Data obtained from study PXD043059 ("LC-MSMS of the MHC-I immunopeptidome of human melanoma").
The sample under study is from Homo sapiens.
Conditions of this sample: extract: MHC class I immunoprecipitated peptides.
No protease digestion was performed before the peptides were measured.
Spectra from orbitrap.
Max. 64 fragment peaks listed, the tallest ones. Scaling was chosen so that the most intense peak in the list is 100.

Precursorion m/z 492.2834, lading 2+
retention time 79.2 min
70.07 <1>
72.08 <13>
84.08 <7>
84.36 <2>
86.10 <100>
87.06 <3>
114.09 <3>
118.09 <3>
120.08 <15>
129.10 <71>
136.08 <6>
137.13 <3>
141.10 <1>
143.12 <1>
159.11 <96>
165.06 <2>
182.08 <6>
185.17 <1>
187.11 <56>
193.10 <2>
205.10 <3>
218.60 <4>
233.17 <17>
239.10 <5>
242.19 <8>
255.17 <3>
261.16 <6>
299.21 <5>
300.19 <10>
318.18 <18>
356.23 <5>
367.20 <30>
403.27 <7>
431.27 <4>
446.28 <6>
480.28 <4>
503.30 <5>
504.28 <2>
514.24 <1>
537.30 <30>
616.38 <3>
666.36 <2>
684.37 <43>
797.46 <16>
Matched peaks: 182.08 = y1, 239.10 = y2, 367.20 = y3, 480.28 = y4, 537.30 = y5, 684.37 = y6, 797.46 = y7, 187.11 = b2, 300.19 = b3, 504.28 = b5, 159.11 = a2, 205.10 = int(FG), 233.17 = int(IF-CO), 242.19 = int(LK), 261.16 = int(IF), 299.21 = int(GLK), 318.18 = int(IFG), 356.23 = int(GLKG), 431.27 = int(IFGL), 446.28 = int(FGLK), 72.08 = immonium V, 84.08 = immonium K-NH3, 86.10 = immonium L/I, 120.08 = immonium F, 136.08 = immonium Y
Proposed peptides: {"SVIFGLKGY": "high"}
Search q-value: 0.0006; From protein: Integrin-linked kinase-associated serine/threonine phosphatase 2C (ILKAP, Q9H0C8)